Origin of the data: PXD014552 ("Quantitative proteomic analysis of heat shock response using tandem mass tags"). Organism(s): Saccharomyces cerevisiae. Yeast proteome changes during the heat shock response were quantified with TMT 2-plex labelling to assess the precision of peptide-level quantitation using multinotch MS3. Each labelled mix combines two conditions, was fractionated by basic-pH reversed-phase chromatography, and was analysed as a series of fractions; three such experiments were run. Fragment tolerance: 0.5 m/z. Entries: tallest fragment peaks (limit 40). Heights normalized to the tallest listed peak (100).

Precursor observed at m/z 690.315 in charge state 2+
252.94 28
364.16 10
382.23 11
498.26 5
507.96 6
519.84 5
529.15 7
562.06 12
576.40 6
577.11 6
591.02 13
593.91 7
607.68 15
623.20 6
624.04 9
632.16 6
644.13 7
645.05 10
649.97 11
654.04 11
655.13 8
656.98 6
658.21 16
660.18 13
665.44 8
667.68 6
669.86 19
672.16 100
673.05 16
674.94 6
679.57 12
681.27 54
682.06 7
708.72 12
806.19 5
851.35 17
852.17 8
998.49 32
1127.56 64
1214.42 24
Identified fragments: y2 at 252.94, y3-H2O at 364.16, y3 at 382.23, y4 at 529.15, y5 at 658.21, precursor-H2O^2+ at 681.27, b5 at 851.35, b5 isotope at 852.17, b6 at 998.49, b7 at 1127.56, b8 at 1214.42
Rank 1: (+229.16)-YIDTEFESM(+15.99)
Reliability: 99%
Modified residues: a TMT 6/10/11-plex tag on the N-terminus and oxidation on M9 | Molecular formula: C58[13C]4H91N10[15N]O22S | Calculated mass: 1378.6165 Da | Protein match: Sphingoid long chain base kinase 4 (LCB4, Q12246) | Protein's organism: Saccharomyces cerevisiae | Observed mass: 1378.615 Da